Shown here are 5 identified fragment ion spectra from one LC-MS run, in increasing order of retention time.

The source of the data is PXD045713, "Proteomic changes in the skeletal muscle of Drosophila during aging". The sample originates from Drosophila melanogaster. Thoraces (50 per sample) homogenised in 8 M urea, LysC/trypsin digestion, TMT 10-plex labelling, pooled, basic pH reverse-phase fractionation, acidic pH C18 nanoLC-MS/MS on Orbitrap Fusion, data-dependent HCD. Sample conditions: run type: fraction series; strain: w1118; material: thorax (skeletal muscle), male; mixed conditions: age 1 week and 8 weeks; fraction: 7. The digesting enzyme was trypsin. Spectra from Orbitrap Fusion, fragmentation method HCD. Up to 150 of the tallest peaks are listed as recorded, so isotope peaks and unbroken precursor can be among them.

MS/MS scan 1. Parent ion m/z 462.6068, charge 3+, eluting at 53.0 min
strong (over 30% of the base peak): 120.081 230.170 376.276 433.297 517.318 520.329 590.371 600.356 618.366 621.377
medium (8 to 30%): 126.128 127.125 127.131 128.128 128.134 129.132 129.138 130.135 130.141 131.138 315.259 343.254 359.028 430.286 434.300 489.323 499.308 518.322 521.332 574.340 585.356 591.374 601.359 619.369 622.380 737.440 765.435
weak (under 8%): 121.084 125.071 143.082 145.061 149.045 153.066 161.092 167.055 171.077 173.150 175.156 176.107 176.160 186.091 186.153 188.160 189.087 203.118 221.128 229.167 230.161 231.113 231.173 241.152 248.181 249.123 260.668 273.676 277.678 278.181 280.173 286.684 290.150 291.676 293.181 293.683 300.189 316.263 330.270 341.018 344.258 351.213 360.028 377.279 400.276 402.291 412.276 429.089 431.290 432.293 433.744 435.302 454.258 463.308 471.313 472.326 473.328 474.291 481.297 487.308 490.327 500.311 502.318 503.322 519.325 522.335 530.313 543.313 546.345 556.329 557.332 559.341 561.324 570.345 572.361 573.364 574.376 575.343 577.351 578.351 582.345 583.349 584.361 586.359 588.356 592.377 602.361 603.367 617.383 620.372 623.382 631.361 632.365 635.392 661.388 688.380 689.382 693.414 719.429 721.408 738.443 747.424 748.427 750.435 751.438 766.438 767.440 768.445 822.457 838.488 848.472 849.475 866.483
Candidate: (tmt)-LSSTFTSGK(tmt) 0.99
Modifications: a TMT 6/10/11-plex tag on the N-terminus and a TMT 6/10/11-plex tag on K9
Calculated mass: 1384.7968 Da
Matched intensity: 85%
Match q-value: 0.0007
Observed mass: 1384.799 Da
Annotation: 120.08 Imm-F | 121.08 Imm-F M+1 | 126.13 reporter ion | 127.13 reporter ion | 127.13 reporter ion | 128.13 reporter ion | 128.13 reporter ion | 129.13 reporter ion | 129.14 reporter ion | 130.14 reporter ion | 130.14 reporter ion | 131.14 reporter ion | 145.06 internal SG | 161.09 internal ST-CO | 171.08 internal ST-H2O | 189.09 internal ST | 221.13 internal TF-CO | 230.17 cleaved tag | 231.11 internal TF-H2O | 231.17 cleaved tag M+1 | 249.12 internal TF | 260.67 y3²⁺ | 315.26 a1 | 316.26 a1 M+1 | 343.25 b1 | 344.26 b1 M+1 | 376.28 y1 | 377.28 y1 M+1 | 402.29 a2 | 412.28 b2-H2O | 430.29 b2 | 431.29 b2 M+1 | 432.29 b2 M+2 | 433.30 y2 | 434.30 y2 M+1 | 435.30 y2 M+2 | 489.32 a3 | 490.33 a3 M+1 | 499.31 b3-H2O | 500.31 b3-H2O M+1 | 502.32 y3-H2O | 503.32 y3-H2O M+1 | 517.32 b3 | 518.32 b3 M+1 | 519.33 b3 M+2 | 520.33 y3 | 521.33 y3 M+1 | 522.34 y3 M+2 | 590.37 a4 | 591.37 a4 M+1 | 592.38 a4 M+2 | 600.36 b4-H2O | 601.36 b4-H2O M+1 | 602.36 b4-H2O M+2 | 603.37 y4-H2O | 618.37 b4 | 619.37 b4 M+1 | 620.37 b4 M+2 | 621.38 y4 | 622.38 y4 M+1 | 623.38 y4 M+2 | 737.44 a5 | 738.44 a5 M+1 | 747.42 b5-H2O | 748.43 b5-H2O M+1 | 750.44 y5-H2O | 751.44 y5-H2O M+1 | 765.44 b5 | 766.44 b5 M+1 | 767.44 b5 M+2 | 768.45 y5 | 838.49 a6 | 848.47 b6-H2O | 849.48 b6-H2O M+1 | 866.48 b6

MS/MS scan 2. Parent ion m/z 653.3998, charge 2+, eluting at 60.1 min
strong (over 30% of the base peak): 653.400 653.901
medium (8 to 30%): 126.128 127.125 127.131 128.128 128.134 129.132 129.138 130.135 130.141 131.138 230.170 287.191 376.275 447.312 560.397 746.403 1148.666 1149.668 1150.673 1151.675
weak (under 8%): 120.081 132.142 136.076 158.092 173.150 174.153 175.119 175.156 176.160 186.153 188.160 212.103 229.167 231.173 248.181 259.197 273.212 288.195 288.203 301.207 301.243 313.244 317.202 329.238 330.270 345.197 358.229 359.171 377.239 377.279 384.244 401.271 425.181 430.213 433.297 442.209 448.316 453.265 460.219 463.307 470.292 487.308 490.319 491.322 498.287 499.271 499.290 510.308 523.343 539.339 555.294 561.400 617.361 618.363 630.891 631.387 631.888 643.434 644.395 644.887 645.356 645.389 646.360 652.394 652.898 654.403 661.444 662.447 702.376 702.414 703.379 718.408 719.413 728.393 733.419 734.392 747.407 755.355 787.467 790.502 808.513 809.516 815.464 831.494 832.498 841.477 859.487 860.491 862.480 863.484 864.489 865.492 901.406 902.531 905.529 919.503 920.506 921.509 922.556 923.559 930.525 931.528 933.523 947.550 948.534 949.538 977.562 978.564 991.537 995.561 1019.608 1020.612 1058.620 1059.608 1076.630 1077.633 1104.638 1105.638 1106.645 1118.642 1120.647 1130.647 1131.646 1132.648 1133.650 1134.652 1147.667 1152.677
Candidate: (tmt)-GPNFTIAK(tmt) 0.99
Modifications: a TMT 6/10/11-plex tag on the N-terminus and a TMT 6/10/11-plex tag on K8
Calculated mass: 1304.7858 Da
Matched intensity: 78%
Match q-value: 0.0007
Observed mass: 1304.785 Da
Annotation: 120.08 Imm-F | 126.13 reporter ion | 127.13 reporter ion | 127.13 reporter ion | 128.13 reporter ion | 128.13 reporter ion | 129.13 reporter ion | 129.14 reporter ion | 130.14 reporter ion | 130.14 reporter ion | 131.14 reporter ion | 132.14 reporter ion M+1 | 212.10 internal PN | 230.17 cleaved tag | 231.17 cleaved tag M+1 | 259.20 a1 | 287.19 b1 | 288.20 b1 M+1 | 359.17 internal PNF | 376.28 y1 | 377.28 y1 M+1 | 384.24 b2 | 447.31 y2 | 448.32 y2 M+1 | 453.27 y6-NH3²⁺ | 460.22 internal PNFT | 470.29 a3 | 498.29 b3 | 499.29 b3 M+1 | 510.31 y7²⁺ | 560.40 y3 | 561.40 y3 M+1 | 617.36 a4 | 618.36 a4 M+1 | 643.43 y4-H2O | 644.40 prec-H2O²⁺ | 644.89 prec-NH3²⁺ | 645.36 b4 | 645.39 prec-NH3²⁺ M+1 | 646.36 b4 M+1 | 653.40 prec²⁺ | 653.90 prec²⁺ M+1 | 654.40 prec²⁺ M+2 | 661.44 y4 | 662.45 y4 M+1 | 718.41 a5 | 719.41 a5 M+1 | 728.39 b5-H2O | 746.40 b5 | 747.41 b5 M+1 | 790.50 y5-H2O | 808.51 y5 | 809.52 y5 M+1 | 831.49 a6 | 832.50 a6 M+1 | 841.48 b6-H2O | 859.49 b6 | 860.49 b6 M+1 | 902.53 a7 | 905.53 y6-NH3 | 922.56 y6 | 923.56 y6 M+1 | 930.53 b7 | 931.53 b7 M+1 | 1019.61 y7 | 1020.61 y7 M+1

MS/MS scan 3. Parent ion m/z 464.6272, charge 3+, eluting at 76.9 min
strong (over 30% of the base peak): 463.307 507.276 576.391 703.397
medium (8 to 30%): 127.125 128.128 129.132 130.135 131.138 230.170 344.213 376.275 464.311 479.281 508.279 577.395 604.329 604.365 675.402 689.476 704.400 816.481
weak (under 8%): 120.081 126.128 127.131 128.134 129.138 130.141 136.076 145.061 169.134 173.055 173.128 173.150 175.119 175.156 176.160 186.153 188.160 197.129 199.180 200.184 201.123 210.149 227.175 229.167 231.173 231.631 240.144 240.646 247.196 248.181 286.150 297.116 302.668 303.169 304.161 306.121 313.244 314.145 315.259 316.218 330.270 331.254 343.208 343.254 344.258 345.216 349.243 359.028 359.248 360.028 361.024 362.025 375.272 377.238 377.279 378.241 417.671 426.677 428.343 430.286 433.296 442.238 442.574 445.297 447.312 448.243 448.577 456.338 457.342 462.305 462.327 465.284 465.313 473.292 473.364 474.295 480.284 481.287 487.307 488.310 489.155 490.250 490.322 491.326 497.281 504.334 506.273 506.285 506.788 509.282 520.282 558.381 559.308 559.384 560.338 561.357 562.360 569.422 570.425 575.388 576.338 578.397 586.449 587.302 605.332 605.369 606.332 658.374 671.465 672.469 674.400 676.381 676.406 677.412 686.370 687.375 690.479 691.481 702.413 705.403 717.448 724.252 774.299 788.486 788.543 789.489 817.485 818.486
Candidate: (tmt)-NYPVLLSK(tmt) 0.99
Modifications: a TMT 6/10/11-plex tag on the N-terminus and a TMT 6/10/11-plex tag on K8
Calculated mass: 1390.8590 Da
Matched intensity: 75%
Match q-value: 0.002
From protein: GH02741p3 (Dmel\CG42380, B7YZN4)
Organism: Drosophila melanogaster
Observed mass: 1390.860 Da
Annotation: 126.13 reporter ion | 127.13 reporter ion | 127.13 reporter ion | 128.13 reporter ion | 128.13 reporter ion | 129.13 reporter ion | 129.14 reporter ion | 130.14 reporter ion | 130.14 reporter ion | 131.14 reporter ion | 136.08 Imm-Y | 169.13 internal PV-CO | 173.13 internal LS-CO | 197.13 internal PV | 199.18 internal LL-CO | 200.18 internal LL-CO M+1 | 201.12 internal LS | 227.18 internal LL | 230.17 cleaved tag | 231.17 cleaved tag M+1 | 316.22 a1 | 344.21 b1 | 345.22 b1 M+1 | 359.25 y1-NH3 | 376.28 y1 | 377.28 y1 M+1 | 445.30 y2-H2O | 479.28 a2 | 480.28 a2 M+1 | 481.29 a2 M+2 | 490.25 b2-NH3 | 507.28 b2 | 508.28 b2 M+1 | 509.28 b2 M+2 | 558.38 y3-H2O | 559.38 y3-H2O M+1 | 576.34 a3 | 576.39 y3 | 577.40 y3 M+1 | 578.40 y3 M+2 | 587.30 b3-NH3 | 604.33 b3 | 605.33 b3 M+1 | 606.33 b3 M+2 | 671.47 y4-H2O | 672.47 y4-H2O M+1 | 675.40 a4 | 676.41 a4 M+1 | 677.41 a4 M+2 | 686.37 b4-NH3 | 687.38 b4-NH3 M+1 | 689.48 y4 | 690.48 y4 M+1 | 691.48 y4 M+2 | 703.40 b4 | 704.40 b4 M+1 | 705.40 b4 M+2 | 788.49 a5 | 788.54 y5 | 789.49 a5 M+1 | 816.48 b5 | 817.49 b5 M+1 | 818.49 b5 M+2

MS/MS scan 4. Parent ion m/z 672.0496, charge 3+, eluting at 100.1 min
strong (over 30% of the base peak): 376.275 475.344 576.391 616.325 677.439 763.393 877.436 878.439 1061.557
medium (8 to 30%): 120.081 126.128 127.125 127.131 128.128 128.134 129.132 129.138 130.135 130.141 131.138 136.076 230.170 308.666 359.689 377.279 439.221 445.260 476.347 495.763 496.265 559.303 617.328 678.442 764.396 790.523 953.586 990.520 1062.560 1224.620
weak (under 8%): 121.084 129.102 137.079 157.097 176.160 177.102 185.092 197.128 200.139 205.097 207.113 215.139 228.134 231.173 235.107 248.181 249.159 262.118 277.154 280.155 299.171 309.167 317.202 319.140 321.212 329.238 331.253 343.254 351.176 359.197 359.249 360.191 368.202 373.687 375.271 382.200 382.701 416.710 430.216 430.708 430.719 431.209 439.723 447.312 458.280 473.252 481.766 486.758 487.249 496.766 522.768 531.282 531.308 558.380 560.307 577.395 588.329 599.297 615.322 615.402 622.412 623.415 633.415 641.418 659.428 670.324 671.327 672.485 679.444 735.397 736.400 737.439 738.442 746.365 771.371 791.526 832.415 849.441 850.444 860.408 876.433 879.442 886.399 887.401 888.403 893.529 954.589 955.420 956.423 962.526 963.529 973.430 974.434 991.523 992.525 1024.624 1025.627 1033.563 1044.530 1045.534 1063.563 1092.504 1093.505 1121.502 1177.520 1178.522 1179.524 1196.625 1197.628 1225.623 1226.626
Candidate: (tmt)-SQNGFNIAYITTVK(tmt) 0.99
Modifications: a TMT 6/10/11-plex tag on the N-terminus and a TMT 6/10/11-plex tag on K14
Calculated mass: 2013.1301 Da
Matched intensity: 79%
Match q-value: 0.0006
From protein: Apolipophorins (apolpp, Q9V496)
Organism: Drosophila melanogaster
Observed mass: 2013.127 Da
Annotation: 120.08 Imm-F | 121.08 Imm-F M+1 | 126.13 reporter ion | 127.13 reporter ion | 127.13 reporter ion | 128.13 reporter ion | 128.13 reporter ion | 129.13 reporter ion | 129.14 reporter ion | 130.14 reporter ion | 130.14 reporter ion | 131.14 reporter ion | 136.08 Imm-Y | 137.08 Imm-Y M+1 | 177.10 internal GF-CO | 197.13 internal IT-H2O | 200.14 internal NI-CO | 205.10 internal GF | 207.11 internal AY-CO | 215.14 internal IT | 228.13 internal NI | 230.17 cleaved tag | 231.17 cleaved tag M+1 | 235.11 internal AY | 249.16 internal YI-CO | 262.12 internal FN | 277.15 internal YI | 299.17 internal NIA | 317.20 b1 | 319.14 internal NGF | 359.25 y1-NH3 | 376.28 y1 | 377.28 y1 M+1 | 445.26 b2 | 475.34 y2 | 476.35 y2 M+1 | 531.31 a3 | 558.38 y3-H2O | 559.30 b3 | 560.31 b3 M+1 | 576.39 y3 | 577.40 y3 M+1 | 588.33 a4 | 599.30 b4-NH3 | 616.33 b4 | 617.33 b4 M+1 | 659.43 y4-H2O | 677.44 y4 | 678.44 y4 M+1 | 679.44 y4 M+2 | 735.40 a5 | 736.40 a5 M+1 | 746.37 b5-NH3 | 763.39 b5 | 764.40 b5 M+1 | 790.52 y5 | 791.53 y5 M+1 | 849.44 a6 | 850.44 a6 M+1 | 860.41 b6-NH3 | 877.44 b6 | 878.44 b6 M+1 | 879.44 b6 M+2 | 953.59 y6 | 954.59 y6 M+1 | 962.53 a7 | 963.53 a7 M+1 | 990.52 b7 | 991.52 b7 M+1 | 992.53 b7 M+2 | 1024.62 y7 | 1025.63 y7 M+1 | 1033.56 a8 | 1044.53 b8-NH3 | 1045.53 b8-NH3 M+1 | 1061.56 b8 | 1062.56 b8 M+1 | 1063.56 b8 M+2 | 1196.63 a9 | 1197.63 a9 M+1 | 1224.62 b9 | 1225.62 b9 M+1 | 1226.63 b9 M+2

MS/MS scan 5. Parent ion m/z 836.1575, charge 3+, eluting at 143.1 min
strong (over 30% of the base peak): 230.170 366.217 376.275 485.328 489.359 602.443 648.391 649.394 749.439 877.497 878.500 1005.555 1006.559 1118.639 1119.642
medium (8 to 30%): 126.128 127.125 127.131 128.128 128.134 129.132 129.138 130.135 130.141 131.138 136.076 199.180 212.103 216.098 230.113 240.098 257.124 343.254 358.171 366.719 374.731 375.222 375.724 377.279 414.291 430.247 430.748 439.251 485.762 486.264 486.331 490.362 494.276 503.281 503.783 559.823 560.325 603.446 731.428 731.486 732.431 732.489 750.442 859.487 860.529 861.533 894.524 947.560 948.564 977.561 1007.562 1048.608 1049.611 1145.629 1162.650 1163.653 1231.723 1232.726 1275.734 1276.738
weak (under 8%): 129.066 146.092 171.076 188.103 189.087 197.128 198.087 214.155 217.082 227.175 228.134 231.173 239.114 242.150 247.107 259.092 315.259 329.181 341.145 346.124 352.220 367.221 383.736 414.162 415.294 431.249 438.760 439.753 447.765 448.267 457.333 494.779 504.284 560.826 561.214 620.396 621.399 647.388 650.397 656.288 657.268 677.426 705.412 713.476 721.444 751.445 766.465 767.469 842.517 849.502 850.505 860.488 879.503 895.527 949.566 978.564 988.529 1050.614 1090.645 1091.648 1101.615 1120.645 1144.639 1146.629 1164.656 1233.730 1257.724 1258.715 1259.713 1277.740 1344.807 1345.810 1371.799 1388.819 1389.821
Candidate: (tmt)-IAAYTQQIIINTSEELLK(tmt) 0.99
Modifications: a TMT 6/10/11-plex tag on the N-terminus and a TMT 6/10/11-plex tag on K18
Calculated mass: 2505.4460 Da
Matched intensity: 82%
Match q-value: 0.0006
From protein: Ryanodine receptor (RyR, Q24498)
Organism: Drosophila melanogaster
Observed mass: 2505.451 Da
Annotation: 126.13 reporter ion | 127.13 reporter ion | 127.13 reporter ion | 128.13 reporter ion | 128.13 reporter ion | 129.13 reporter ion | 129.14 reporter ion | 130.14 reporter ion | 130.14 reporter ion | 131.14 reporter ion | 136.08 Imm-Y | 171.08 internal TS-H2O | 188.10 internal NT-CO | 189.09 internal TS | 198.09 internal NT-H2O | 199.18 internal II-CO | 212.10 internal TQ-H2O | 214.16 internal QI-CO | 216.10 internal NT | 217.08 internal SE | 227.18 internal II | 228.13 internal IN | 230.11 internal TQ | 230.17 cleaved tag | 231.17 cleaved tag M+1 | 242.15 internal QI | 257.12 internal QQ | 259.09 internal EE | 315.26 a1 | 329.18 internal INT | 343.25 b1 | 346.12 internal SEE | 358.17 internal TQQ | 376.28 y1 | 377.28 y1 M+1 | 414.29 b2 | 415.29 b2 M+1 | 457.33 a3 | 485.33 b3 | 486.33 b3 M+1 | 489.36 y2 | 490.36 y2 M+1 | 602.44 y3 | 603.45 y3 M+1 | 620.40 a4 | 621.40 a4 M+1 | 648.39 b4 | 649.39 b4 M+1 | 650.40 b4 M+2 | 713.48 y4-H2O | 721.44 a5 | 731.43 b5-H2O | 731.49 y4 | 732.43 b5-H2O M+1 | 732.49 y4 M+1 | 749.44 b5 | 750.44 b5 M+1 | 751.45 b5 M+2 | 842.52 y5-H2O | 849.50 a6 | 850.51 a6 M+1 | 859.49 b6-H2O | 860.49 b6-H2O M+1 | 860.53 y5 | 861.53 y5 M+1 | 877.50 b6 | 878.50 b6 M+1 | 879.50 b6 M+2 | 947.56 y6 | 948.56 y6 M+1 | 949.57 y6 M+2 | 977.56 a7 | 978.56 a7 M+1 | 988.53 b7-NH3 | 1005.56 b7 | 1006.56 b7 M+1 | 1007.56 b7 M+2 | 1048.61 y7 | 1049.61 y7 M+1 | 1050.61 y7 M+2 | 1090.65 a8 | 1091.65 a8 M+1 | 1101.62 b8-NH3 | 1118.64 b8 | 1119.64 b8 M+1 | 1120.65 b8 M+2 | 1144.64 y8-H2O | 1145.63 y8-NH3 | 1146.63 y8-NH3 M+1 | 1162.65 y8 | 1163.65 y8 M+1 | 1164.66 y8 M+2 | 1231.72 b9 | 1232.73 b9 M+1 | 1233.73 b9 M+2 | 1257.72 y9-H2O | 1258.72 y9-NH3 | 1259.71 y9-NH3 M+1 | 1275.73 y9 | 1276.74 y9 M+1 | 1277.74 y9 M+2 | 1344.81 b10 | 1345.81 b10 M+1 | 1371.80 y10-NH3 | 1388.82 y10 | 1389.82 y10 M+1